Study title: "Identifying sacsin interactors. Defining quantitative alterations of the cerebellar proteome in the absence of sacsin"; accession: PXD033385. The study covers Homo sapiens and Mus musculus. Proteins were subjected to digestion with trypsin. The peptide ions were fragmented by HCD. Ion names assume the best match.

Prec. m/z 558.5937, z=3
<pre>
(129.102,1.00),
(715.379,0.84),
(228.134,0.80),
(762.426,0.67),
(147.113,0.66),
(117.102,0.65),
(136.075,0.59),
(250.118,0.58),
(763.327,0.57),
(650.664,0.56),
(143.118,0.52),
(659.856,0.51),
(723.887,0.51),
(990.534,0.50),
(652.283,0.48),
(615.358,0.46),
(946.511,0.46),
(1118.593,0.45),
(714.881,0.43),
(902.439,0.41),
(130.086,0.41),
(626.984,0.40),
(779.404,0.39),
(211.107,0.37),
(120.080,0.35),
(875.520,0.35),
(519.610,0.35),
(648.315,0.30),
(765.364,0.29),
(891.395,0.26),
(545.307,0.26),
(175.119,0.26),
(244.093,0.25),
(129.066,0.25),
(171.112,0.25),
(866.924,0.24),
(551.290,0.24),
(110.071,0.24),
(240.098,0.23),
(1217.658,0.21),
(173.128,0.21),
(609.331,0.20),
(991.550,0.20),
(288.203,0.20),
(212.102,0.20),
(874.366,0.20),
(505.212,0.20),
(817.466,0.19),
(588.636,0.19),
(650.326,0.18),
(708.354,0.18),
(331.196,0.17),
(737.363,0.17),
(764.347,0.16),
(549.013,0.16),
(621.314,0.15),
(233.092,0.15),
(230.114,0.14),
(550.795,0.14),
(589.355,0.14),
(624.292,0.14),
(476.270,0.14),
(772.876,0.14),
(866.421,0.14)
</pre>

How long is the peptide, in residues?
A total of 13 residues.

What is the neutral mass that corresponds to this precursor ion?
1672.759 Da, i.e. (m/z − 1.00728) × 3.

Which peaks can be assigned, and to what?
y1 +R = 175.12, y2 +L = 288.20, y4 +QE = 545.31, y5 +C = 648.32, y6 +D = 763.33, y7 +Q = 891.40, y12++ = 772.88, y7-NH3 = 874.37, y12-NH3++ = 764.35, b2-H2O = 240.10, b4-H2O = 505.21, b5-H2O = 652.28, b6-H2O = 765.36, a2 = 230.11, imm(H) = 110.07, imm(F) = 120.08

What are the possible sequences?
1. EQQHFLQDCQELR (very high)

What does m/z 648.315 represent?
The peak at m/z 648.315 is the ion y5, which here means the last 5 residues (CQELR), charge 1+.

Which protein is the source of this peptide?
Spectrin beta chain (Sptbn2, Q68FG2, Mus musculus), residues 1279 to 1291.